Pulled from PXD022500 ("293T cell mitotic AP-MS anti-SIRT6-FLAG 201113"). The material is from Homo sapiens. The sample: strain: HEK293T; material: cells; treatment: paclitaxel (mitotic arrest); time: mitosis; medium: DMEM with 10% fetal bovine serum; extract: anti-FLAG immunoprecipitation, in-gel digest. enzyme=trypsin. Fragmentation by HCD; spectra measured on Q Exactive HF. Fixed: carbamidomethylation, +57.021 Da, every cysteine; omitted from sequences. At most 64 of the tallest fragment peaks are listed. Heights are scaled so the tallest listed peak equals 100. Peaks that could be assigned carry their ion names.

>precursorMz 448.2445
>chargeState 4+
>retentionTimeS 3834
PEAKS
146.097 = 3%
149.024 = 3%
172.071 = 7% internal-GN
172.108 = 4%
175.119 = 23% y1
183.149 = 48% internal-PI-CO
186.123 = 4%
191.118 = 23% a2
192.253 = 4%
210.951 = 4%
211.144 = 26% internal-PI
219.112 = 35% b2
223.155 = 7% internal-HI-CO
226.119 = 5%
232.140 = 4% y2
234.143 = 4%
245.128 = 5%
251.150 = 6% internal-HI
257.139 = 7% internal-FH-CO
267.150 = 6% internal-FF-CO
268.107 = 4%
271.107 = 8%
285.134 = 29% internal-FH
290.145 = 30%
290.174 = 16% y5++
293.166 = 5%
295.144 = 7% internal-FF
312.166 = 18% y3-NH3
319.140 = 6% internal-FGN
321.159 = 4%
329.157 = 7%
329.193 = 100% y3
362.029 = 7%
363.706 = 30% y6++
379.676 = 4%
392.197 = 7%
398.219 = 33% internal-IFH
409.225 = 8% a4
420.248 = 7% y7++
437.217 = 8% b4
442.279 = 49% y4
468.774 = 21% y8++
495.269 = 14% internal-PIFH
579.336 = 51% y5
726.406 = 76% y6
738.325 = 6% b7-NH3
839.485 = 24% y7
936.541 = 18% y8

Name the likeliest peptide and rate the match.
{"FAAFFGNVPIFHIPGR": "confident"}

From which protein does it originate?
Pre-mRNA-splicing factor ATP-dependent RNA helicase PRP16 (DHX38, Q92620), residues 692 to 707.